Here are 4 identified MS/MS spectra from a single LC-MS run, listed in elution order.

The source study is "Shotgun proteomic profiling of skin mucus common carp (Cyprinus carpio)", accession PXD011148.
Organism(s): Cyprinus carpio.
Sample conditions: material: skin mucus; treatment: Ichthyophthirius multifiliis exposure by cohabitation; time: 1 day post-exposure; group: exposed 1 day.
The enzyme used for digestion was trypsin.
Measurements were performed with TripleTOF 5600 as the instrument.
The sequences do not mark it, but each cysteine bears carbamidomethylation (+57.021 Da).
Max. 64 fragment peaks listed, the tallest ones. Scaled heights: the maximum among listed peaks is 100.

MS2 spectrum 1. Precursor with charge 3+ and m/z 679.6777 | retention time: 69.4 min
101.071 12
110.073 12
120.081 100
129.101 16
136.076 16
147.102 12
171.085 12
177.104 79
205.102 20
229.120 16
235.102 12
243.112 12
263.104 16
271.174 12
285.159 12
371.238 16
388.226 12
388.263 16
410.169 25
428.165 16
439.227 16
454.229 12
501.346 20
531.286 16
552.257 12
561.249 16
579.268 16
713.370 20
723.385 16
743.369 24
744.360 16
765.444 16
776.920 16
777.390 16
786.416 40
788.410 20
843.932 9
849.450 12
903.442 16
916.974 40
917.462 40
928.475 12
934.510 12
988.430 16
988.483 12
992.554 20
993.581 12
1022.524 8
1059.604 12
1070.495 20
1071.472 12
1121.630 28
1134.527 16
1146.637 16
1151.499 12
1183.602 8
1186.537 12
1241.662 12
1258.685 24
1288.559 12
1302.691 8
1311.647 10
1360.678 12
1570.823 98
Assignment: GFFDPNTHENLTYLQLK
Chance of being right: 0.90
Modifications: none
Formula: C94H137N23O28
Mass error: +5.4 ppm
Bonds covered: 7 of 16
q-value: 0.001
Explained peaks:
101.071 12 immonium Q
110.073 12 immonium H
120.081 100 immonium F
129.101 16 ?
136.076 16 immonium Y
147.102 12 ?
171.085 12 ?
177.104 79 a2
205.102 20 b2
229.120 16 ?
235.102 12 ?
243.112 12 ?
263.104 16 ?
271.174 12 ?
285.159 12 ?
371.238 16 y3-NH3
388.226 12 ?
388.263 16 y3
410.169 25 ?
428.165 16 ?
439.227 16 ?
454.229 12 ?
501.346 20 y4
531.286 16 ?
552.257 12 ?
561.249 16 ?
579.268 16 ?
713.370 20 ?
723.385 16 ?
743.369 24 ?
744.360 16 ?
765.444 16 y6
776.920 16 y13-H2O 2+
777.390 16 y13-NH3 2+
786.416 40 ?
788.410 20 ?
843.932 9 ?
849.450 12 ?
903.442 16 ?
916.974 40 y15 2+
917.462 40 ?
928.475 12 ?
934.510 12 ?
988.430 16 ?
988.483 12 ?
992.554 20 ?
993.581 12 ?
1022.524 8 ?
1059.604 12 ?
1070.495 20 ?
1071.472 12 ?
1121.630 28 y9
1134.527 16 ?
1146.637 16 ?
1151.499 12 ?
1183.602 8 ?
1186.537 12 ?
1241.662 12 y10-NH3
1258.685 24 y10
1288.559 12 ?
1302.691 8 ?
1311.647 10 ?
1360.678 12 ?
1570.823 98 y13

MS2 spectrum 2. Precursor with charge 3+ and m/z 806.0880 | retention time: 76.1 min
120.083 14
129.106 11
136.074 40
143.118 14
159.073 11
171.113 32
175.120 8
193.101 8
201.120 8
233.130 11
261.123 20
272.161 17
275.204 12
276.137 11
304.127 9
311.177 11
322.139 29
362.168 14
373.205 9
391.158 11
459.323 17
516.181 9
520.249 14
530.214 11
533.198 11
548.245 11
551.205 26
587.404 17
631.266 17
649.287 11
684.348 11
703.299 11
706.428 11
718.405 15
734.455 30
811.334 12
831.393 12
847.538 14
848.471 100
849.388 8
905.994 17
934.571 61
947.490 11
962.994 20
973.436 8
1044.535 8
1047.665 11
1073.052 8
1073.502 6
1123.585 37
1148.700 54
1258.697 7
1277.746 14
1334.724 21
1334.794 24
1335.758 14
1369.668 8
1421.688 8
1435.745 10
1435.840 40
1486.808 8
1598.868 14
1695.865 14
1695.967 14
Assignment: AVTGYNDPYTGETISLFQALKK
Chance of being right: 0.99
Modifications: none
Formula: C110H170N26O35
Mass error: +4.1 ppm
Bonds covered: 17 of 21
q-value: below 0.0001
Explained peaks:
120.083 14 immonium F
129.106 11 ?
136.074 40 immonium Y
143.118 14 a2
159.073 11 ?
171.113 32 b2
175.120 8 ?
193.101 8 ?
201.120 8 ?
233.130 11 int. PY-CO
261.123 20 int. PY
272.161 17 b3
275.204 12 y2
276.137 11 ?
304.127 9 int. TGY-H2O
311.177 11 b4-H2O
322.139 29 int. TGY
362.168 14 int. PYT
373.205 9 ?
391.158 11 ?
459.323 17 y4
516.181 9 ?
520.249 14 ?
530.214 11 ?
533.198 11 ?
548.245 11 ?
551.205 26 ?
587.404 17 ?
631.266 17 ?
649.287 11 int. PYTGET
684.348 11 ?
703.299 11 b7-H2O
706.428 11 ?
718.405 15 y13 2+
734.455 30 y6
811.334 12 ?
831.393 12 ?
847.538 14 y7
848.471 100 y15 2+
849.388 8 ?
905.994 17 y16 2+
934.571 61 y8
947.490 11 ?
962.994 20 y17 2+
973.436 8 ?
1044.535 8 y18 2+
1047.665 11 y9
1073.052 8 y19 2+
1073.502 6 ?
1123.585 37 y20 2+
1148.700 54 y10
1258.697 7 ?
1277.746 14 y11
1334.724 21 ?
1334.794 24 y12
1335.758 14 ?
1369.668 8 ?
1421.688 8 ?
1435.745 10 ?
1435.840 40 y13
1486.808 8 ?
1598.868 14 y14
1695.865 14 ?
1695.967 14 ?

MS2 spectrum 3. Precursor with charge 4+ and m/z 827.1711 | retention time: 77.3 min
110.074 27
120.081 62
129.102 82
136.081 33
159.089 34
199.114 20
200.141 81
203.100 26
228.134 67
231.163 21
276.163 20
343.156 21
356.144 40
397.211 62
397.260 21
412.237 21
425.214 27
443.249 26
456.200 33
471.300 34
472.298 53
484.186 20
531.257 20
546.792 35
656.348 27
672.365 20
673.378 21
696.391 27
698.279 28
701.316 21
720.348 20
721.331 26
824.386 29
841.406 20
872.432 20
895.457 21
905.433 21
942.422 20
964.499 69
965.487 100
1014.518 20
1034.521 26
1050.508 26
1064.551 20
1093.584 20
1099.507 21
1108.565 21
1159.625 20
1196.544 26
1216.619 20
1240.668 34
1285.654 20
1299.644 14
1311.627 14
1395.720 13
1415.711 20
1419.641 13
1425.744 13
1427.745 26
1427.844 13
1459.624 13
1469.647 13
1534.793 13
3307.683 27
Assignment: NIIHGSDSVDSANKEISLWFKPEELVSYK
Chance of being right: 0.90
Modifications: none
Formula: C149H229N37O48
Mass error: -1.9 ppm
Bonds covered: 9 of 28
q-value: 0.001
Explained peaks:
110.074 27 immonium H
120.081 62 immonium F
129.102 82 y1-H2O
136.081 33 ?
159.089 34 immonium W
199.114 20 ?
200.141 81 a2
203.100 26 ?
228.134 67 b2
231.163 21 ?
276.163 20 ?
343.156 21 ?
356.144 40 int. PEE
397.211 62 y3
397.260 21 ?
412.237 21 ?
425.214 27 y7-H2O 2+
443.249 26 int. EISL
456.200 33 ?
471.300 34 ?
472.298 53 ?
484.186 20 ?
531.257 20 ?
546.792 35 y9 2+
656.348 27 ?
672.365 20 ?
673.378 21 ?
696.391 27 ?
698.279 28 ?
701.316 21 ?
720.348 20 ?
721.331 26 ?
824.386 29 b8
841.406 20 ?
872.432 20 ?
895.457 21 y23 3+
905.433 21 b9-H2O
942.422 20 ?
964.499 69 y8
965.487 100 ?
1014.518 20 ?
1034.521 26 ?
1050.508 26 ?
1064.551 20 y28 3+
1093.584 20 ?
1099.507 21 ?
1108.565 21 ?
1159.625 20 ?
1196.544 26 b12
1216.619 20 ?
1240.668 34 ?
1285.654 20 ?
1299.644 14 ?
1311.627 14 ?
1395.720 13 ?
1415.711 20 ?
1419.641 13 ?
1425.744 13 y11
1427.745 26 ?
1427.844 13 ?
1459.624 13 ?
1469.647 13 ?
1534.793 13 ?
3307.683 27 ?

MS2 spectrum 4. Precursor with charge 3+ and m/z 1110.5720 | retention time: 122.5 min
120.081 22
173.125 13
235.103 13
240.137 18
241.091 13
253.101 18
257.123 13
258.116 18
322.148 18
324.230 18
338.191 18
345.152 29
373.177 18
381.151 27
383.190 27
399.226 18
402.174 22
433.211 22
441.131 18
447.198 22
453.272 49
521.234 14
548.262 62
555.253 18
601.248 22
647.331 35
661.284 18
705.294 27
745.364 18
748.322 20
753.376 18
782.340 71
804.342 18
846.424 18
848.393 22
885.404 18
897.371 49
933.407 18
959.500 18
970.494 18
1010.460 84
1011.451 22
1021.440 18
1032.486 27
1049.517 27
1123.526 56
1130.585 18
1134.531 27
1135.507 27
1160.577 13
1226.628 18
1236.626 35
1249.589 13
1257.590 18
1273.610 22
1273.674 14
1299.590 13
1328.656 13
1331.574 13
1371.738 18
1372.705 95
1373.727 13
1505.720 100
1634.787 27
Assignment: AGQAVDDFIDKLVPLLEPGDIIIDGGNSEYR
Chance of being right: 0.90
Modifications: none
Formula: C148H233N37O50
Mass error: +3.4 ppm
Bonds covered: 11 of 30
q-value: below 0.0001
Explained peaks:
120.081 22 immonium F
173.125 13 ?
235.103 13 ?
240.137 18 ?
241.091 13 ?
253.101 18 ?
257.123 13 b3
258.116 18 ?
322.148 18 ?
324.230 18 int. PLL
338.191 18 ?
345.152 29 ?
373.177 18 ?
381.151 27 ?
383.190 27 int. PGDI
399.226 18 int. GDII
402.174 22 ?
433.211 22 ?
441.131 18 ?
447.198 22 ?
453.272 49 int. PLLE
521.234 14 ?
548.262 62 ?
555.253 18 ?
601.248 22 ?
647.331 35 ?
661.284 18 ?
705.294 27 ?
745.364 18 ?
748.322 20 ?
753.376 18 y14 2+
782.340 71 y7
804.342 18 b8
846.424 18 ?
848.393 22 ?
885.404 18 ?
897.371 49 y8
933.407 18 ?
959.500 18 ?
970.494 18 y18-H2O 2+
1010.460 84 y9
1011.451 22 ?
1021.440 18 ?
1032.486 27 ?
1049.517 27 ?
1123.526 56 y10
1130.585 18 ?
1134.531 27 ?
1135.507 27 ?
1160.577 13 b11
1226.628 18 ?
1236.626 35 y11
1249.589 13 ?
1257.590 18 ?
1273.610 22 ?
1273.674 14 ?
1299.590 13 ?
1328.656 13 ?
1331.574 13 ?
1371.738 18 ?
1372.705 95 b13
1373.727 13 ?
1505.720 100 y14
1634.787 27 y15